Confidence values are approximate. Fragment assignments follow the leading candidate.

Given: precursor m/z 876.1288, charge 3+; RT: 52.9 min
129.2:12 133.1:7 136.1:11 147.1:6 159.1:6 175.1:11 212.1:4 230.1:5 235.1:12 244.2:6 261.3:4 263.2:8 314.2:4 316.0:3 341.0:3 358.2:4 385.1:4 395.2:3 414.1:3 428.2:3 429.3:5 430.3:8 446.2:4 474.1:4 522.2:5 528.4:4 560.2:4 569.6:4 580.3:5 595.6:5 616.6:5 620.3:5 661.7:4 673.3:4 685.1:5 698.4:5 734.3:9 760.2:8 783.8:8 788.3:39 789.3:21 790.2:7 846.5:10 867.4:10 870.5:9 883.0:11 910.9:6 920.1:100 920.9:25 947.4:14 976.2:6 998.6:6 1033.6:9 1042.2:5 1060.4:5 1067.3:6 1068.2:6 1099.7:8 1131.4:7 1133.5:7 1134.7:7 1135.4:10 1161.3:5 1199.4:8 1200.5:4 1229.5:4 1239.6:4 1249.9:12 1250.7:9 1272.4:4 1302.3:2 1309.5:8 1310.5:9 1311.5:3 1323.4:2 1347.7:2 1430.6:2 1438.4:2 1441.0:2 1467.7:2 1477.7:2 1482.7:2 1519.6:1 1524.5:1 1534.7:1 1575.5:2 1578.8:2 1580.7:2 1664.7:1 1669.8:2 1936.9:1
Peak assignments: y1 = 175.1, y4 = 522.2, y7 = 789.3, y8 = 846.5, y9 = 947.4, y9++ = 474.1, y10 = 1060.4, y11 = 1131.4, y17++ = 920.1, y19++ = 1042.2, y20++ = 1135.4, y21++ = 1199.4, y22++ = 1249.9, b2 = 230.1, b3 = 358.2, b5 = 673.3, b6 = 788.3, b13++ = 783.8, y2-H2O = 244.2, b2-H2O = 212.1, b3-NH3 = 341.0, b7-H2O = 867.4, precursor-H2O+++ = 870.5, immonium Y = 136.1, immonium W = 159.1, y7 M+1 = 790.2
Rank 1: KTQWEDPRLQNVAITGPAVPYSR (confident, 99%)
PTMs: none | Formula: C117H184N34O35 | Calculated monoisotopic mass: 2625.3663 Da | Error: -0.7 ppm | Cleavages seen: 13 of 22 | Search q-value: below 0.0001 | Species: Mus musculus | Precursor neutral mass: 2625.365 Da

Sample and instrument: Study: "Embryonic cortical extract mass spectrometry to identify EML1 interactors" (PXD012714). Sampled organism(s): Mus musculus. Recorded for this sample: strain: Swiss; material: embryonic cerebral cortex lysate; time: embryonic day 13.5; extract: Strep-Tactin pull-down, on-bead tryptic digest. The sample was digested using trypsin. Spectra were acquired by HCD fragmentation; the instrument was Orbitrap Fusion. MS2 resolution: low (0.5 m/z tolerance).